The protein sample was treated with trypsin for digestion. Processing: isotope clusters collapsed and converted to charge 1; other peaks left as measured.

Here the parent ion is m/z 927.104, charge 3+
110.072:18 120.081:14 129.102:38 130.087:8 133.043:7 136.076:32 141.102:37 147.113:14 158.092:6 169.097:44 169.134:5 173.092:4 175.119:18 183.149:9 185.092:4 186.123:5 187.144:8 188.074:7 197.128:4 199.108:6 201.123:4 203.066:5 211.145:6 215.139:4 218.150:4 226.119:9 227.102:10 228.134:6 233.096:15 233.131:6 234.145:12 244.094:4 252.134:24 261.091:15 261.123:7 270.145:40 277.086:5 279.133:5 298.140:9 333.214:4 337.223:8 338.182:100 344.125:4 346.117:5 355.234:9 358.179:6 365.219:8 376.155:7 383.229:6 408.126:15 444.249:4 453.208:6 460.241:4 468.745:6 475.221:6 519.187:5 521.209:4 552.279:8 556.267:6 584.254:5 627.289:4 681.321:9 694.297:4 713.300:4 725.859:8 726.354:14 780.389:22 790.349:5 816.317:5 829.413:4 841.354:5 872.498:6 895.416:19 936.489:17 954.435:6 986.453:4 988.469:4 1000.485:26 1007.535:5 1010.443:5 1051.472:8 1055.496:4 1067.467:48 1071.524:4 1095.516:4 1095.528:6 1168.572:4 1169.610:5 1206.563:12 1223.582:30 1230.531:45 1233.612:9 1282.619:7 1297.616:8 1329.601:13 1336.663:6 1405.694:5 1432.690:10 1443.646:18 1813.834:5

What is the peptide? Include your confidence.
PATIFNNAHEQINVYGDDVEVDYR
Confidence: 99%

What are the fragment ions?
110.072 immonium H | 120.081 immonium F | 136.076 immonium Y | 141.102 a2+ | 158.092 y1-NH3+ | 169.097 b2+ | 173.092 int. AT | 175.119 y1+ | 187.144 int. TI-CO | 197.128 int. TI-H2O | 215.139 int. TI | 228.134 int. IN | 252.134 b3-H2O+ | 270.145 b3+ | 338.182 y2+ | 355.234 a4+ | 365.219 b4-H2O+ | 383.229 b4+ | 453.208 y3+ | 552.279 y4+ | 681.321 y5+ | 725.859 b13++ | 780.389 y6+ | 895.416 y7+ | 1010.443 y8+ | 1067.467 y9+ | 1095.516 b10+ | 1206.563 b11-NH3+ | 1223.582 b11+ | 1230.531 y10+ | 1329.601 y11+ | 1336.663 b12+ | 1432.690 b13-H2O+ | 1443.646 y12+ | 1813.834 y15+

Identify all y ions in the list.
y1, y2, y3, y4, y5, y6, y7, y8, y9, y10, y11, y12 and y15.

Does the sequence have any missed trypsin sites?
None were missed.

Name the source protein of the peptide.
GPI-anchor transamidase (LOC118266341, A0A9R0EHR4, Spodoptera frugiperda), residues 92 to 115 (other genes whose proteins hold it: 2).

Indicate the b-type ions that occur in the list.
b2, b3, b4, b10, b11, b12 and b13.